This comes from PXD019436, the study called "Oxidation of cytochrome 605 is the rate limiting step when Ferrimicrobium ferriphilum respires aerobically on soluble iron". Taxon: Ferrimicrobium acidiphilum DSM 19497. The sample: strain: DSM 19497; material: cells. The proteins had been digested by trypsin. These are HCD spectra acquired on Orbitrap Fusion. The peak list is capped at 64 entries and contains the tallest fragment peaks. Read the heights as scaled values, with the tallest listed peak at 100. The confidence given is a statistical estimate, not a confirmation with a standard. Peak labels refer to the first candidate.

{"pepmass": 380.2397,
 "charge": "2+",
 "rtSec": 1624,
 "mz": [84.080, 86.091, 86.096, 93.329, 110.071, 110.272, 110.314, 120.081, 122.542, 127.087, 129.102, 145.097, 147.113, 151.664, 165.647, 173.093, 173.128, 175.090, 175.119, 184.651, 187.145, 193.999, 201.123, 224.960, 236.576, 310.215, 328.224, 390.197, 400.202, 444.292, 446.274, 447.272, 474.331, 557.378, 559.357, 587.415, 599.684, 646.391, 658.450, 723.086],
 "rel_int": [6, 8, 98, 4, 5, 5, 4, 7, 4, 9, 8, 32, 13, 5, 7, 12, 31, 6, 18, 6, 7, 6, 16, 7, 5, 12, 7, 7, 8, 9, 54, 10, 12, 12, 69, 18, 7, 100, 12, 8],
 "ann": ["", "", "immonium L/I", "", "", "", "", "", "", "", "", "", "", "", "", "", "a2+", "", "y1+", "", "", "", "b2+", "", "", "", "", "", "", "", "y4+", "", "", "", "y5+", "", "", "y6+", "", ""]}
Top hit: LSLGTLR (confidence 95%)
Modified residues: none | Elemental formula: C33H62N10O10 | Theoretical neutral mass: 758.4650 Da | Error: -0.3 ppm | Cleavages seen: 4 of 6 | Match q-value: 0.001 | Protein match: Glycosyl-4,4'-diaponeurosporenoate acyltransferase (FEAC_23840, A0A0D8FUH4) | Protein's organism: Ferrimicrobium acidiphilum | Order not shown by the fragments: G4-L6